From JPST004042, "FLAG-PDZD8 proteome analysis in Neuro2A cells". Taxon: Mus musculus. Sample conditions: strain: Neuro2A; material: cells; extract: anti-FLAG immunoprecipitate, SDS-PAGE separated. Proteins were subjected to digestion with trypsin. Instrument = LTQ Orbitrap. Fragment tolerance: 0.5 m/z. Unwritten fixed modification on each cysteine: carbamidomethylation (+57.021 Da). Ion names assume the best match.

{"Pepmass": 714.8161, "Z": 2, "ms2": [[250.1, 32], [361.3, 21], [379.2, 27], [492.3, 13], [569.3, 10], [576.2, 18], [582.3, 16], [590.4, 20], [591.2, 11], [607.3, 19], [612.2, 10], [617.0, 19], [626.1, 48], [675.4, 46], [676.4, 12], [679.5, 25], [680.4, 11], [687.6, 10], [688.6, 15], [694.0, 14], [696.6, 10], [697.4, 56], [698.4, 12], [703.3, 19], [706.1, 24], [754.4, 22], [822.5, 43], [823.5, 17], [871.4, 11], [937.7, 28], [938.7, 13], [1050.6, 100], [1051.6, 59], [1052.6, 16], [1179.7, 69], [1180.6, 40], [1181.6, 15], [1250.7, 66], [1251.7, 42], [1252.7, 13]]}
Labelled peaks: 250.1 (y2), 379.2 (y3), 492.3 (y4), 576.2 (b5), 590.4 (b10(2+) or y5-NH3), 607.3 (y5), 626.1 (b11(2+)), 675.4 (b6), 676.4 (b6 M+1), 706.1 (precursor-H2O(2+)), 754.4 (y6), 822.5 (b7), 823.5 (b7 M+1), 1050.6 (b9), 1051.6 (b9 M+1), 1179.7 (b10), 1180.6 (b10 M+1), 1250.7 (b11), 1251.7 (b11 M+1)
Shortlist:
* TRASCVFDIEAC (99%)
Formula: C58H93N17O21S2; Theoretical neutral mass: 1427.6173 Da; Mass error: +0.2 ppm; Backbone bonds with an ion: 7 of 11; From protein: PDZ domain-containing protein 8 (Pdzd8, B9EJ80); Measured neutral mass: 1427.618 Da; Specificity: one end was not made by the enzyme; Order not shown by the fragments: T1-C5